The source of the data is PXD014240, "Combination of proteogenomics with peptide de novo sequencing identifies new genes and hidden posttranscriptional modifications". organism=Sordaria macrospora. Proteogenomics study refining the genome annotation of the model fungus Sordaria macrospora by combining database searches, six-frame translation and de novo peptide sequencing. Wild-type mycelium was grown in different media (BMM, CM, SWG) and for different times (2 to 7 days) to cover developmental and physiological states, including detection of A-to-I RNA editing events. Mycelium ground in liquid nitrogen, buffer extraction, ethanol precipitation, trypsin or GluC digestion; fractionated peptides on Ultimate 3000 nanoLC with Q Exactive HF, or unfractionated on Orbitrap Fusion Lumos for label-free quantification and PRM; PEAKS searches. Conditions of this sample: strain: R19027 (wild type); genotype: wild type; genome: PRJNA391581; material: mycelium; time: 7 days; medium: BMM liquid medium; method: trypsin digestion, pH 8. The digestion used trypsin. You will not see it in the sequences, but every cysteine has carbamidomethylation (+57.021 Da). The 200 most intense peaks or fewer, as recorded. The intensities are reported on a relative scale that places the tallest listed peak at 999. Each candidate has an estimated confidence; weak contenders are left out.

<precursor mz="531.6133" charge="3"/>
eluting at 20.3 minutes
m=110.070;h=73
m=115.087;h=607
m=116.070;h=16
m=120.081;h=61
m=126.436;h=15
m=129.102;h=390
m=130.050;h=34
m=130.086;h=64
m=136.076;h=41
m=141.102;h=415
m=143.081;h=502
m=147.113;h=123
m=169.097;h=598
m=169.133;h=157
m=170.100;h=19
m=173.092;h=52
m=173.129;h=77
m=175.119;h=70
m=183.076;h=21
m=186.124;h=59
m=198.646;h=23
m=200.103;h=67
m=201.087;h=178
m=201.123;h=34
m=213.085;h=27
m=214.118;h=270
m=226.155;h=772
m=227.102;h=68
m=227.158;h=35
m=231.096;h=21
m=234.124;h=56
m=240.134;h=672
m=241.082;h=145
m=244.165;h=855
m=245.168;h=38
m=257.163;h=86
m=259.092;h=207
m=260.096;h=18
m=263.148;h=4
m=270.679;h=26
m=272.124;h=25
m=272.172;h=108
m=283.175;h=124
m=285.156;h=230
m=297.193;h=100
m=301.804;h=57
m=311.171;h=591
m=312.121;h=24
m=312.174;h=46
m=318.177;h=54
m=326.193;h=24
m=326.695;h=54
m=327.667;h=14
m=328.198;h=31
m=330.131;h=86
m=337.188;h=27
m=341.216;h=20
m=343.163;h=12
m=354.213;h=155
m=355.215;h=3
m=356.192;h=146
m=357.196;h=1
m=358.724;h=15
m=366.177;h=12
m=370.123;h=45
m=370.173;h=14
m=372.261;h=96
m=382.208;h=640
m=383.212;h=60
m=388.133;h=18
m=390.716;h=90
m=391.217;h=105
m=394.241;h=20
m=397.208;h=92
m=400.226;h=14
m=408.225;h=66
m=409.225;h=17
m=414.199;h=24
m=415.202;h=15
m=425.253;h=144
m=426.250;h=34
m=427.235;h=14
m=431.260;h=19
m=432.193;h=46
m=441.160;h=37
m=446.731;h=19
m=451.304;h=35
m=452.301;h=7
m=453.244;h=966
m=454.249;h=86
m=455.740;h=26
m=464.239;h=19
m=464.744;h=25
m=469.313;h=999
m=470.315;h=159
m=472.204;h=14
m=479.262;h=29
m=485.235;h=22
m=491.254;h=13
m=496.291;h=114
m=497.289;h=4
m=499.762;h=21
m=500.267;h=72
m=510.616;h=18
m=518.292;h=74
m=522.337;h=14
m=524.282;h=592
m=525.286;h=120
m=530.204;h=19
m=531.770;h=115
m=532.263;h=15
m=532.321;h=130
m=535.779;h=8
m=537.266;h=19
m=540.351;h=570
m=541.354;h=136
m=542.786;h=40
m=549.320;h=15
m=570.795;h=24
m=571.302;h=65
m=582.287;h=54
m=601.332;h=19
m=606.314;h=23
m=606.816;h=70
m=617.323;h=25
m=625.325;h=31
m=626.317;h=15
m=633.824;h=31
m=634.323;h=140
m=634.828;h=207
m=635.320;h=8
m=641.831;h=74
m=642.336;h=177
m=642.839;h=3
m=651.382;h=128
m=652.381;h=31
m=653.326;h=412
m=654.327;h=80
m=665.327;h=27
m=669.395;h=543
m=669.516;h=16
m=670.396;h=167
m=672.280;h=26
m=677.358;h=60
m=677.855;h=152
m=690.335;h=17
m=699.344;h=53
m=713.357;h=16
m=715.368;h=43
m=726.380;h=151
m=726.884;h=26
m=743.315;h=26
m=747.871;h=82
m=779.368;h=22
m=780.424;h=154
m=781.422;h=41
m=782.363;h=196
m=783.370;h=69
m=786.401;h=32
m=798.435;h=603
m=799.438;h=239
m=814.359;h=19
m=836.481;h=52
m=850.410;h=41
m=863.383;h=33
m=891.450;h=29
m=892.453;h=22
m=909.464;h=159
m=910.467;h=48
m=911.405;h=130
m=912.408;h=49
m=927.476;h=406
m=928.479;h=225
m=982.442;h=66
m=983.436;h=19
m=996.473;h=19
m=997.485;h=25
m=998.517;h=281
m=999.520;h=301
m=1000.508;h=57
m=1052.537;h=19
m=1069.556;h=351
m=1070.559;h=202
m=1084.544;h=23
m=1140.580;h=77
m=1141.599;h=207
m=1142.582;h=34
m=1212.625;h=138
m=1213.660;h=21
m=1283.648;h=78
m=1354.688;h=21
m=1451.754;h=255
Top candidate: AAPAAAAAAEEEAPKPK, 0.99
Elemental formula: C69H113N19O24 | Monoisotopic mass: 1591.8206 Da | Precursor error: -1.6 ppm | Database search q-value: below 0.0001 | Species: Sordaria macrospora | Observed mass: 1591.818 Da
Interpreted peaks: 115.087 = a2+ | 129.102 = y1-H2O+ | 130.086 = y1-NH3+ | 141.102 = int. AP-CO | 143.081 = b2+ | 147.113 = y1+ | 169.097 = int. AP | 170.100 = int. AP isotope | 173.092 = int. AE-CO | 183.076 = int. AE-H2O | 201.087 = int. AE | 214.118 = int. AAA | 226.155 = y2-H2O+ | 227.158 = y2-H2O+ isotope | 231.096 = int. EE-CO | 240.134 = b3+ | 241.082 = int. EE-H2O | 244.165 = y2+ | 245.168 = y2+ isotope | 259.092 = int. EE | 260.096 = int. EE isotope | 270.679 = y5++ | 272.124 = int. AAE | 283.175 = a4+ | 285.156 = int. AAAA | 297.193 = int. APK | 311.171 = b4+ | 312.121 = int. AEE-H2O | 312.174 = b4+ isotope | 326.193 = y6-H2O++ | 330.131 = int. AEE | 343.163 = int. AAAE | 354.213 = a5+ | 355.215 = a5+ isotope | 370.123 = int. EEE-H2O | 372.261 = y3+ | 382.208 = b5+ | 383.212 = b5+ isotope | 388.133 = int. EEE | 390.716 = y7-H2O++ | 394.241 = int. APKP | 425.253 = a6+ | 451.304 = y4-H2O+ | 453.244 = b6+ | 454.249 = b6+ isotope | 464.239 = y8++ | 469.313 = y4+ | 470.315 = y4+ isotope | 491.254 = y9-NH3++ | 496.291 = a7+ | 499.762 = y9++ | 524.282 = b7+ | 525.286 = b7+ isotope | 540.351 = y5+ | 541.354 = y5+ isotope | 570.795 = y11++ | 606.314 = y12++ | 641.831 = y13++ | 651.382 = y6-H2O+ | 652.381 = y6-H2O+ isotope | 669.395 = y6+ | 670.396 = y6+ isotope | 677.358 = y14++ | 780.424 = y7-H2O+ | 781.422 = y7-H2O+ isotope | 798.435 = y7+ | 799.438 = y7+ isotope | 909.464 = y8-H2O+ | 910.467 = y8-H2O+ isotope | 927.476 = y8+ | 928.479 = y8+ isotope | 998.517 = y9+ | 999.520 = y9+ isotope | 1052.537 = y10-NH3+ | 1069.556 = y10+ | 1070.559 = y10+ isotope | 1140.580 = y11+